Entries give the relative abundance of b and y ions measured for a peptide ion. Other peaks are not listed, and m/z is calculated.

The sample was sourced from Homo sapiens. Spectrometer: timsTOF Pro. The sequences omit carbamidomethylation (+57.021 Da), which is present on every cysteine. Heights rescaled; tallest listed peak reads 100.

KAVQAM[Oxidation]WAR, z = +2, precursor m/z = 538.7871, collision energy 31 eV
299.21 [26.7] <b3>
427.27 [27.2] <b4>
432.24 [39.3] <y3>
498.30 [28.3] <b5>
579.27 [23.6] <y4>
645.34 [19.9] <b6>
650.31 [43.5] <y5>
778.37 [31.9] <y6>
877.43 [100.0] <y7>
948.47 [36.6] <y8>

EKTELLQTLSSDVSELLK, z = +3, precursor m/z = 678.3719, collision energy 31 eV
187.14 [21.2] <y3^2>
258.14 [32.3] <b2>
260.20 [13.3] <y2>
357.71 [24.8] <b6^2>
359.19 [26.5] <b3>
373.28 [24.8] <y3>
445.75 [29.2] <y8^2>
472.26 [37.6] <b8^2>
488.24 [21.2] <b4>
489.26 [20.8] <y9^2>
502.32 [14.2] <y4>
528.80 [36.3] <b9^2>
545.80 [34.1] <y10^2>
572.32 [29.6] <b10^2>
589.36 [46.0] <y5>
596.33 [21.2] <y11^2>
601.32 [66.8] <b5>
660.36 [29.2] <y12^2>
673.35 [32.7] <b12^2>
688.42 [32.3] <y6>
714.40 [31.0] <b6>
773.44 [34.5] <y14^2>
803.45 [36.7] <y7>
830.92 [41.6] <b15^2>
842.46 [35.8] <b7>
890.48 [40.3] <y8>
943.51 [26.5] <b8>
952.53 [25.2] <y17^2>
977.51 [100.0] <y9>
1056.59 [35.4] <b9>
1090.60 [14.6] <y10>
1143.63 [22.6] <b10>
1191.65 [4.9] <y11>

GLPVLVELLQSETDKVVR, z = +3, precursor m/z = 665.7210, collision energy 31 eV
367.23 [48.4] <b4>
501.35 [53.7] <y4>
579.39 [100.0] <b6>
587.82 [67.4] <y10^2>
616.38 [11.6] <y5>
644.37 [37.9] <y11^2>
708.89 [98.9] <y12^2>
717.43 [53.7] <y6>
758.42 [51.6] <y13^2>
814.96 [72.6] <y14^2>
846.47 [73.7] <y7>
864.50 [24.2] <y15^2>
913.03 [36.8] <y16^2>
933.50 [24.2] <y8>
1061.56 [11.6] <y9>
1174.64 [10.5] <y10>

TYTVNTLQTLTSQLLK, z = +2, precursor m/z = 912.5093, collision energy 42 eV
260.20 [32.8] <y2>
265.12 [31.2] <b2>
366.17 [100.0] <b3>
373.28 [22.7] <y3>
465.23 [45.7] <b4>
501.34 [25.0] <y4>
579.28 [24.2] <b5>
588.37 [77.3] <y5>
680.33 [52.3] <b6>
689.42 [24.6] <y6>
793.41 [9.4] <b7>
802.50 [25.8] <y7>
903.55 [41.8] <y8>
921.47 [8.2] <b8>
1022.52 [20.7] <b9>
1031.61 [46.9] <y9>
1135.60 [16.0] <b10>
1144.69 [26.2] <y10>
1245.74 [10.5] <y11>
1359.78 [21.9] <y12>
1559.90 [10.9] <y14>

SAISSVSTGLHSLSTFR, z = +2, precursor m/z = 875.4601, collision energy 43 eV
423.24 [82.1] <y3>
623.35 [44.7] <y5>
710.38 [76.8] <y6>
847.44 [76.8] <y7>
1040.54 [46.4] <b11>
1205.63 [100.0] <y11>
1240.65 [46.4] <b13>
1304.70 [41.1] <y12>

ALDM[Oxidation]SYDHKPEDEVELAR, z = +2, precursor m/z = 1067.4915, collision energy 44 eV
300.16 [72.4] <b3>
359.24 [27.6] <y3>
716.39 [29.0] <y6>
812.31 [80.3] <b7>
949.37 [60.5] <b8>
1057.52 [100.0] <y9>
1077.47 [84.2] <b9>
1185.61 [30.3] <y10>
1322.67 [29.0] <y11>
1418.59 [14.5] <b12>

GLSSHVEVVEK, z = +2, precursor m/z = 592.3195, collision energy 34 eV
258.14 [18.4] <b3>
276.16 [45.8] <y2>
375.22 [56.2] <y3>
474.29 [15.4] <y4>
482.24 [23.4] <b5>
581.30 [80.6] <b6>
603.33 [19.9] <y5>
702.40 [48.3] <y6>
710.35 [100.0] <b7>
809.42 [62.7] <b8>
839.46 [20.4] <y7>
908.48 [24.9] <b9>
926.49 [35.3] <y8>
1013.53 [24.9] <y9>
1037.53 [31.8] <b10>

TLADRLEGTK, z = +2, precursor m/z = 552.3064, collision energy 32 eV
248.16 [51.1] <y2>
286.18 [55.6] <b3>
305.18 [43.7] <y3>
434.22 [8.1] <y4>
547.31 [45.2] <y5>
557.30 [16.3] <b5>
670.39 [55.6] <b6>
703.41 [26.7] <y6>
799.43 [60.7] <b7>
818.44 [58.5] <y7>
856.45 [57.0] <b8>
889.47 [100.0] <y8>
957.50 [47.4] <b9>
1002.56 [7.4] <y9>

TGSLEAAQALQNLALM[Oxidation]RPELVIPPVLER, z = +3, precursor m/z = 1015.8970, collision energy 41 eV
355.71 [100.0] <y6^2>
359.19 [24.2] <b4>
417.25 [21.8] <y3>
488.24 [47.6] <b5>
559.27 [8.9] <b6>
630.31 [43.6] <b7>
709.43 [45.2] <y12^2>
710.42 [29.0] <y6>
758.37 [45.2] <b8>
782.95 [44.4] <y13^2>
823.50 [47.6] <y7>
829.41 [62.9] <b9>
839.49 [25.8] <y14^2>
875.01 [41.9] <y15^2>
892.97 [19.4] <b17^2>
922.57 [18.5] <y8>
931.55 [83.9] <y16^2>
942.49 [10.5] <b10>
988.57 [50.0] <y17^2>
1006.02 [92.7] <b19^2>
1052.60 [65.3] <y18^2>
1062.56 [30.6] <b20^2>
1070.55 [48.4] <b11>
1109.14 [41.1] <y19^2>
1112.09 [35.5] <b21^2>
1144.66 [27.4] <y20^2>
1168.64 [83.1] <b22^2>
1208.69 [46.0] <y21^2>
1244.21 [82.3] <y22^2>
1261.75 [21.8] <y11>
1279.73 [41.9] <y23^2>
1344.25 [28.2] <y24^2>

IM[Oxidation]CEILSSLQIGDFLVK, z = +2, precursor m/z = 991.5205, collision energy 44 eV
246.18 [19.3] <y2>
261.13 [54.1] <b2>
359.27 [20.6] <y3>
421.16 [16.7] <b3>
506.33 [20.6] <y4>
550.20 [100.0] <b4>
621.36 [34.8] <y5>
663.28 [64.4] <b5>
678.38 [44.6] <y6>
776.37 [43.4] <b6>
791.47 [31.8] <y7>
863.40 [29.2] <b7>
919.52 [32.2] <y8>
950.43 [17.2] <b8>
1032.61 [30.1] <y9>
1063.52 [4.7] <b9>
1119.64 [27.5] <y10>
1191.57 [26.6] <b10>
1206.67 [12.9] <y11>
1304.66 [26.2] <b11>
1319.76 [28.3] <y12>
1432.84 [5.2] <y13>

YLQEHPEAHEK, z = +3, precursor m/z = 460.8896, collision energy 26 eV
276.16 [39.6] <y2>
336.16 [40.8] <b5^2>
355.68 [30.5] <y6^2>
413.21 [32.9] <y3>
424.21 [51.2] <y7^2>
449.21 [30.5] <b7^2>
484.25 [42.1] <y4>
484.73 [38.4] <b8^2>
553.26 [100.0] <b9^2>
609.30 [44.5] <y10^2>
613.29 [36.6] <y5>
617.78 [28.1] <b10^2>
710.35 [82.3] <y6>
847.41 [15.2] <y7>
976.45 [6.1] <y8>

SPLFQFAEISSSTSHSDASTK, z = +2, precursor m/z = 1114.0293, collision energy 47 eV
298.18 [68.3] <b3>
335.19 [72.0] <y3>
406.23 [100.0] <y4>
445.24 [100.0] <b4>
521.26 [29.3] <y5>
573.30 [51.2] <b5>
608.29 [56.1] <y6>
720.37 [69.5] <b6>
745.35 [12.2] <y7>
791.41 [32.9] <b7>
832.38 [73.2] <y8>
920.45 [43.9] <b8>
933.43 [37.8] <y9>
1020.46 [12.2] <y10>
1033.54 [12.2] <b9>
1107.49 [74.4] <y11>
1120.57 [26.8] <b10>
1194.52 [34.2] <y12>
1207.60 [58.5] <b11>
1307.61 [30.5] <y13>
1436.65 [18.3] <y14>
1654.76 [30.5] <y16>